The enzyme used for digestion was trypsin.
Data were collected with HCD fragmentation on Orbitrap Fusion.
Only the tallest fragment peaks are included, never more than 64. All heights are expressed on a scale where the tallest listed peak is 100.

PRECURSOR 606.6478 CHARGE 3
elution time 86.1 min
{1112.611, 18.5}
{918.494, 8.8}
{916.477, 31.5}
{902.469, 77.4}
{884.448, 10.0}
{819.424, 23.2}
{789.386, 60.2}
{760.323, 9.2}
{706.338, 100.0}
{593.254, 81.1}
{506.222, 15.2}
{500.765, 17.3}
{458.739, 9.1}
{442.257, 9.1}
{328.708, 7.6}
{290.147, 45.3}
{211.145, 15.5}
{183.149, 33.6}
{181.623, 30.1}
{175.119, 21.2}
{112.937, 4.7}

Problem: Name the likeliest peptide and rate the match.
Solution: {"KLAETMDLPIISTDDR": "near certain"}

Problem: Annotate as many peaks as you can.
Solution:
175.12 y1
183.15 internal LP-CO
211.15 internal LP
290.15 y2
458.74 y8(2+)
506.22 y4
593.25 y5
706.34 y6
789.39 b7
819.42 y7
902.47 b8
916.48 y8
1112.61 b10

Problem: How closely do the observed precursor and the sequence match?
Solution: The computed m/z is 606.6486; the error is therefore -1.4 ppm.